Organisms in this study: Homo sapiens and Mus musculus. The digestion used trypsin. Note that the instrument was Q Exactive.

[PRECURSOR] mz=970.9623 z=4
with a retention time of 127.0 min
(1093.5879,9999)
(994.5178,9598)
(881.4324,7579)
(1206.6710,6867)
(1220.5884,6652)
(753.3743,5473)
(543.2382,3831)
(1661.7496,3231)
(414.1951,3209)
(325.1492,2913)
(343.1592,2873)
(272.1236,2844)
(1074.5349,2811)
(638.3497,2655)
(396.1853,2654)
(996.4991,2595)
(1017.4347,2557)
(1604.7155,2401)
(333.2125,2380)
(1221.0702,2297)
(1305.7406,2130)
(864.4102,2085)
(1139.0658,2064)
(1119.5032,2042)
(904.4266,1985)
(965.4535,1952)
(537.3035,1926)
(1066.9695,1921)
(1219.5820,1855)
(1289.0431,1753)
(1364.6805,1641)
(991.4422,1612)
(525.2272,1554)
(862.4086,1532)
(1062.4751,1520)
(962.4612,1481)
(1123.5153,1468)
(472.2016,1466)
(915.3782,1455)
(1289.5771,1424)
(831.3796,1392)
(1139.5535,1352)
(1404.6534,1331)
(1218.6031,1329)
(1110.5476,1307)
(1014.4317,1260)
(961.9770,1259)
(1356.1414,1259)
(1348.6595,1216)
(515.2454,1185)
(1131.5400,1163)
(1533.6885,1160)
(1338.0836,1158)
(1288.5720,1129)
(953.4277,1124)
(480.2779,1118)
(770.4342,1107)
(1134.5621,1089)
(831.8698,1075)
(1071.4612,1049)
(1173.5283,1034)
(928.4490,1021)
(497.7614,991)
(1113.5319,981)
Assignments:
m/z 333.21: y3 +SVK
m/z 480.28: y4 +F
m/z 537.30: y5 +G
m/z 638.35: y6 +T
m/z 753.37: y7 +D
m/z 881.43: y8 +Q
m/z 994.52: y9 +I
m/z 497.76: y9++
m/z 1093.59: y10 +V
m/z 1206.67: y11 +I
m/z 1305.74: y12 +V
m/z 1110.55: y21++
m/z 1139.07: y22++ +G
m/z 1113.53: y32+++
m/z 272.12: b3 +EAA
m/z 343.16: b4 +A
m/z 414.20: b5 +A
m/z 543.24: b6 +E
m/z 1119.50: b11
m/z 1404.65: b14 +GLD
m/z 1533.69: b15 +E
m/z 1604.72: b16 +A
m/z 1661.75: b17 +G
m/z 831.38: b17++
m/z 1288.57: b26++
m/z 1338.08: b27++ +V
m/z 864.41: y8-NH3
m/z 325.15: b4-H2O
m/z 396.19: b5-H2O
m/z 525.23: b6-H2O
m/z 515.25: a6
Assignment: EAAAAEPPREN(-17.03)GLDEAGPGDETTGQEVIVIQDTGFSVK - 0.65
Measured neutral mass: 3879.820 Da